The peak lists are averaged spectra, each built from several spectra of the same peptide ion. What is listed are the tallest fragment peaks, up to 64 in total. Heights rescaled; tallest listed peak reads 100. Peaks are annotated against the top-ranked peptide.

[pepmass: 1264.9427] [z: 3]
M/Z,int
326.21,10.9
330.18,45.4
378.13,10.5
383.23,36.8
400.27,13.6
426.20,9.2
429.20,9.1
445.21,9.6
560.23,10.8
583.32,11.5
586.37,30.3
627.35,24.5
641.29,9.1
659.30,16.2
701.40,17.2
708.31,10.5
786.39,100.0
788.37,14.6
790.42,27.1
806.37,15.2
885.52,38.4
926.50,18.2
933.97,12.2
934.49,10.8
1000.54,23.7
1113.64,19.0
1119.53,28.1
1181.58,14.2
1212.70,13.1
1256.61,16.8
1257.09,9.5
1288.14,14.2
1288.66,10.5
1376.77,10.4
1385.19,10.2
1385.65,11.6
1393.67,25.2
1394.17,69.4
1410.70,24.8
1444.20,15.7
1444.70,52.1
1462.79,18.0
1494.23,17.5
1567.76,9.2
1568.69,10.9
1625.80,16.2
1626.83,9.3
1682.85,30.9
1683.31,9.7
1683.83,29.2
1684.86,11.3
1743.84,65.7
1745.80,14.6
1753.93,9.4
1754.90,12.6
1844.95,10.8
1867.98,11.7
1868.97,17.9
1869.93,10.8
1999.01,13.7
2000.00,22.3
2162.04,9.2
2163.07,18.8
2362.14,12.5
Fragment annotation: {"y25²⁺": 1394.17, "y26²⁺": 1444.70, "b3": 330.18, "y8": 885.52, "y15": 1682.85, "y5": 586.37, "y15 M+1": 1683.83, "y9": 1000.54, "y18": 2000.00, "y10": 1113.64, "y19": 2163.07, "y13": 1462.79, "y17": 1868.97, "y27²⁺": 1494.23, "y6": 701.40, "b6": 659.30, "b7": 806.37, "b7-H2O": 788.37, "y21²⁺": 1181.58, "y23²⁺": 1288.14, "y3": 400.27, "y11": 1212.70, "y21": 2362.14, "y25-NH3²⁺": 1385.65, "y15 M+2": 1684.86, "y23²⁺ M+1": 1288.66, "int DDF": 378.13, "y25-H2O²⁺": 1385.19, "int MVVD": 445.21, "y16": 1753.93, "y28²⁺": 1567.76, "int PDNV": 426.20, "int VVDD": 429.20, "b6-H2O": 641.29}
Peptide call: VMVVDDFVTPDNVAQYMN(deam)AGYSYVIDAIDSVRPK [80%]; or VMVVDDFVTPDN(deam)VAQYMNAGYSYVIDAIDSVRPK [15%]
The doubt is over which residue is modified.

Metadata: The sample analysed here came from Escherichia coli. Acquired with HCD fragmentation.